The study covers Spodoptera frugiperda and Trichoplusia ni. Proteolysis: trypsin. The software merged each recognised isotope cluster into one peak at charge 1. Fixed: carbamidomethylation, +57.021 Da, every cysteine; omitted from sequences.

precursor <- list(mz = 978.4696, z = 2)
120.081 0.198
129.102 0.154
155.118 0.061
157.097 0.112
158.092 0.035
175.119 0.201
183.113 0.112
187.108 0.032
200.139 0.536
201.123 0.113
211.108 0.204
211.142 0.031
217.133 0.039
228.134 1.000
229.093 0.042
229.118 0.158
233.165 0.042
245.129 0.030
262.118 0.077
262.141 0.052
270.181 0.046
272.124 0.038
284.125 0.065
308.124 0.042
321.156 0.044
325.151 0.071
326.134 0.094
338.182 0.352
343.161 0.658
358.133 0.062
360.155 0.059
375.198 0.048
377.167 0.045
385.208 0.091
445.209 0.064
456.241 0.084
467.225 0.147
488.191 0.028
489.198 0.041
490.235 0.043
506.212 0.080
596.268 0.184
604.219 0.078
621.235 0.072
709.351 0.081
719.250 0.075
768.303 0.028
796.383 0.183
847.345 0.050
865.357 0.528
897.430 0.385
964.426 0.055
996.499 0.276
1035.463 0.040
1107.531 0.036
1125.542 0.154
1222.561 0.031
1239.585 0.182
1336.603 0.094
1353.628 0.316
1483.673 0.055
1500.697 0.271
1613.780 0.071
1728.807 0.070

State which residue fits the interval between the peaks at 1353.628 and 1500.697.
The match is phenylalanine (F): gap 147.069, residue mass 147.068.

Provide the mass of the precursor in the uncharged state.
M = (m/z − 1.00728) × 2 = 1954.925 Da.

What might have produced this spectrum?
NLDLFNNEVTSIEEYR (99%)

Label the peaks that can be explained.
Imm-F 120.08; y1-NH3 158.09; y1 175.12; int(VT-H2O) 183.11; a2 200.14; int(VT) 201.12; b2-NH3 211.11; b2 228.13; int(NN) 229.09; int(LD) 229.12; int(FN) 262.12; y2-NH3 321.16; b3-H2O 325.15; b3-NH3 326.13; y2 338.18; b3 343.16; int(NNE) 358.13; b4 456.24; y3 467.23; y8-NH3^2 490.24; y4 596.27; y5 709.35; y6 796.38; y7 897.43; y8 996.50; y9-H2O 1107.53; y9 1125.54; y10-NH3 1222.56; y10 1239.59; y11-NH3 1336.60; y11 1353.63; y12-NH3 1483.67; y12 1500.70; y13 1613.78; y14 1728.81

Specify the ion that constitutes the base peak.
m/z 228.134 corresponds to b2, i.e. the first 2 residues (NL), charge 1+.

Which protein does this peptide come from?
Acidic leucine-rich nuclear phosphoprotein 32 family member A (SFRICE_023928, A0A2H1W8B2, Spodoptera frugiperda), residues 112 to 127; it is shared, with other genes numbering 1.

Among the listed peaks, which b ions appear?
b2, b3 and b4.